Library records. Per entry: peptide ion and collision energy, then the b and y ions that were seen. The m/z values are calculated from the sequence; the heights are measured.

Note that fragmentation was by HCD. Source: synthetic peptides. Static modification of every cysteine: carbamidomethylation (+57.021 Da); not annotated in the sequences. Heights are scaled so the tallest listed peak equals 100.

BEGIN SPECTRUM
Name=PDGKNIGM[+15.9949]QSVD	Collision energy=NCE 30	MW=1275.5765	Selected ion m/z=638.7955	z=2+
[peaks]
  [213.087, 32] b2
  [233.113, 26] y2
  [320.145, 11] y3
  [398.203, 25] b4
  [415.197, 8] b8^2+
  [448.204, 17] y4
  [479.227, 36] b9^2+
  [512.246, 26] b5
  [522.743, 100] b10^2+
  [572.277, 28] b11^2+
  [625.330, 61] b6
  [652.261, 11] y6
  [682.352, 13] b7
  [829.387, 27] b8
  [957.446, 22] b9
  [1044.478, 14] b10
  [1064.504, 20] y10
  [1179.531, 23] y11
END SPECTRUM

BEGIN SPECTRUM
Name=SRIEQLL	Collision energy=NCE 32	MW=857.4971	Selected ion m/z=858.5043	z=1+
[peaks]
  [132.102, 11] y1
  [244.140, 27] b2
  [245.186, 7] y2
  [357.224, 12] b3
  [373.245, 9] y3
  [486.267, 100] b4
  [614.326, 34] b5
  [727.410, 33] b6
END SPECTRUM

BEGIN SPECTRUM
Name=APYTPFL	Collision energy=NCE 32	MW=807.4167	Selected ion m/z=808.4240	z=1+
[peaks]
  [169.097, 34] b2
  [279.170, 36] y2
  [332.160, 32] b3
  [376.223, 100] y3
  [433.208, 67] b4
  [477.271, 26] y4
  [677.329, 10] b6
  [737.387, 4] y6
END SPECTRUM

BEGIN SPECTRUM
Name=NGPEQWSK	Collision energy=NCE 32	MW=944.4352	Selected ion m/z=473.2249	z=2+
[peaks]
  [147.113, 33] y1
  [172.072, 20] b2
  [234.145, 44] y2
  [269.124, 4] b3
  [387.693, 100] y6^2+
  [416.203, 18] y7^2+
  [420.224, 38] y3
  [548.283, 33] y4
  [677.325, 48] y5
  [774.378, 50] y6
  [831.400, 20] y7
END SPECTRUM

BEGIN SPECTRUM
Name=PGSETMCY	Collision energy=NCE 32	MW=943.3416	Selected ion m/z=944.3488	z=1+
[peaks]
  [155.081, 30] b2
  [242.114, 56] b3
  [342.112, 75] y2
  [371.156, 100] b4
  [472.204, 58] b5
  [473.152, 10] y3
  [574.200, 5] y4
  [603.244, 29] b6
  [763.275, 14] b7
END SPECTRUM

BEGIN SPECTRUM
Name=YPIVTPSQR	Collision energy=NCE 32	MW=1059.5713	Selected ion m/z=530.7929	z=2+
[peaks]
  [175.119, 5] y1
  [244.135, 1] y4^2+
  [261.123, 35] b2
  [294.659, 2] y5^2+
  [374.207, 13] b3
  [390.210, 2] y3
  [449.261, 46] y8^2+
  [473.276, 7] b4
  [487.262, 45] y4
  [574.324, 2] b5
  [588.310, 63] y5
  [687.378, 100] y6
  [800.462, 54] y7
  [897.515, 11] y8
END SPECTRUM

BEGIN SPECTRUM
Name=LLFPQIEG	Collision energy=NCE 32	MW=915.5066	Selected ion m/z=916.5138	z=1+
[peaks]
  [205.082, 2] y2
  [227.175, 27] b2
  [318.166, 8] y3
  [374.244, 10] b3
  [446.225, 6] y4
  [471.297, 2] b4
  [543.277, 100] y5
  [599.355, 12] b5
  [690.346, 21] y6
  [712.439, 3] b6
END SPECTRUM

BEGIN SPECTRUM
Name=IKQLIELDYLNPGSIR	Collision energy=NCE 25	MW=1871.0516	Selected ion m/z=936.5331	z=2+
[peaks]
  [242.186, 17] b2
  [370.245, 33] b3
  [483.329, 33] b4
  [529.309, 100] y5
  [596.413, 50] b5
  [643.352, 67] y6
  [725.456, 33] b6
  [756.436, 33] y7
  [838.540, 50] b7
  [879.991, 33] y15^2+
  [919.500, 50] y8
  [953.567, 33] b8
  [1034.526, 83] y9
  [1147.611, 67] y10
  [1229.714, 33] b10
  [1276.653, 100] y11
  [1343.757, 33] b11
  [1389.737, 33] y12
END SPECTRUM

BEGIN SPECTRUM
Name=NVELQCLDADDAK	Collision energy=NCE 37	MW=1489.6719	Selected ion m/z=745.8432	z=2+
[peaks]
  [147.113, 15] y1
  [214.119, 100] b2
  [218.150, 39] y2
  [333.177, 28] y3
  [343.161, 68] b3
  [448.204, 23] y4
  [456.245, 5] b4
  [519.241, 50] y5
  [634.268, 41] y6
  [747.352, 23] y7
  [907.383, 33] y8
  [1035.441, 8] y9
  [1148.525, 13] y10
  [1277.568, 9] y11
END SPECTRUM

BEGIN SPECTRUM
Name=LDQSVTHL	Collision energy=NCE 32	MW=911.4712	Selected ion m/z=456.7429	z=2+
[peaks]
  [132.102, 6] y1
  [229.118, 34] b2
  [235.142, 2] y4^2+
  [269.161, 100] y2
  [357.177, 5] b3
  [370.208, 87] y3
  [469.277, 19] y4
  [556.309, 56] y5
  [684.367, 24] y6
  [781.384, 12] b7
  [799.394, 71] y7
END SPECTRUM